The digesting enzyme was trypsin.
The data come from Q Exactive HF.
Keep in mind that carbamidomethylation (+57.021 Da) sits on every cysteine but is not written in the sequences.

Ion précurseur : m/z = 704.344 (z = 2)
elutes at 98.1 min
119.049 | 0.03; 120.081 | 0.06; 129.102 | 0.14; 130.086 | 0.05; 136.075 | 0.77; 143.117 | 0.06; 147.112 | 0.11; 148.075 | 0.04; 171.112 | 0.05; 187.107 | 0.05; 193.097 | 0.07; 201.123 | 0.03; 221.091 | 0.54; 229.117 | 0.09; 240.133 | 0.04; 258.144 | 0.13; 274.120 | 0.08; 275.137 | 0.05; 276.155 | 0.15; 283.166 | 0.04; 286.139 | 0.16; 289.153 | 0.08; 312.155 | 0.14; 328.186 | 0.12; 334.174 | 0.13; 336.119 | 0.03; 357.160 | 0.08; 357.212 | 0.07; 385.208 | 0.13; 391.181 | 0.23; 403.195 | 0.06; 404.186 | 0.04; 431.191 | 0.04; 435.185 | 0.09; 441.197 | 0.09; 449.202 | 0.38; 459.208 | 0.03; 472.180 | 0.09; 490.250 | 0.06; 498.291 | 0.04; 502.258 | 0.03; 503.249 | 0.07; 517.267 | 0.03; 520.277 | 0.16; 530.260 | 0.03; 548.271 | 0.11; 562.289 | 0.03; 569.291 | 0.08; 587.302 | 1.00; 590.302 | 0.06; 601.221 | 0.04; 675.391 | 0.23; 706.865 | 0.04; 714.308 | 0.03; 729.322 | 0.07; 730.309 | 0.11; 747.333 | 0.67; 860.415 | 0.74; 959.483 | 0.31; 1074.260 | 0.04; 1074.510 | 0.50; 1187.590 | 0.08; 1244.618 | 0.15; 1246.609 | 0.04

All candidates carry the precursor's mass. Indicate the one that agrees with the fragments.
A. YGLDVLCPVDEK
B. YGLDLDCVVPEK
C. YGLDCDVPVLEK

A, which is YGLDVLCPVDEK.

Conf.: 99%
Peak labels:
129.102: y1-H2O
130.086: y1-NH3
136.075: Y immonium
143.117: internal GL-CO
147.112: y1
171.112: internal GL
193.097: a2
201.123: internal LD-CO
221.091: b2
229.117: internal LD
258.144: y2-H2O
274.120: internal LC
276.155: y2
286.139: internal GLD
312.155: internal PVD
328.186: internal LDV
334.174: b3
357.160: internal CPV
385.208: internal GLDV
391.181: y3
431.191: b4-H2O
441.197: internal PVDE
449.202: b4
490.250: y4
520.277: a5
530.260: b5-H2O
548.271: b5
569.291: y5-H2O
587.302: y5
729.322: y6-H2O
730.309: y6-NH3
747.333: y6
860.415: y7
959.483: y8
1074.510: y9
1187.590: y10
1244.618: y11